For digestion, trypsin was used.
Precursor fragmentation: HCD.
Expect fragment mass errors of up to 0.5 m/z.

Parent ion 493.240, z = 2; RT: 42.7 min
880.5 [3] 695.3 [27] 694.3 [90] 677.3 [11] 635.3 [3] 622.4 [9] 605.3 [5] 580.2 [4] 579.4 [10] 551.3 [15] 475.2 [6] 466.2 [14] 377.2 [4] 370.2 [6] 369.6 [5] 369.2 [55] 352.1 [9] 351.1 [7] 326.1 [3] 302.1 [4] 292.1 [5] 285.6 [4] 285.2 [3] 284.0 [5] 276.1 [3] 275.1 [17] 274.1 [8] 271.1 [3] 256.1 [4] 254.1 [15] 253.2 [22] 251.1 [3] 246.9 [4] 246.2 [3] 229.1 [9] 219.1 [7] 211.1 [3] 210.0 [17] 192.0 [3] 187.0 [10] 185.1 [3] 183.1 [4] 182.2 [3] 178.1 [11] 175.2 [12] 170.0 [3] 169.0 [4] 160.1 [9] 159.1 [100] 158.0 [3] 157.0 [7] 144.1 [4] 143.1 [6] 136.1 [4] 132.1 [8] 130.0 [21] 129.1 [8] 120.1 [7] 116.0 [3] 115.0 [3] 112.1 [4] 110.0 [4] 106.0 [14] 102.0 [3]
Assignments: 106.0 -> y1 | 292.1 -> y2 | 254.1 -> b2 | 369.2 -> b3 | 466.2 -> b4 | 579.4 -> b5 | 694.3 -> b6 | 880.5 -> b7 | 274.1 -> y2-H2O | 275.1 -> y2-NH3 | 351.1 -> b3-H2O | 352.1 -> b3-NH3 | 677.3 -> b6-NH3 | 129.1 -> a1 | 551.3 -> a5 | 159.1 -> immonium W | 580.2 -> b5 13C | 695.3 -> b6 13C
Rank 1: RPDPIDWS - 99%
Modifications: none; Elemental formula: C44H64N12O14; Matched intensity: 60%; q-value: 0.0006; Cleavage: one end was not made by the enzyme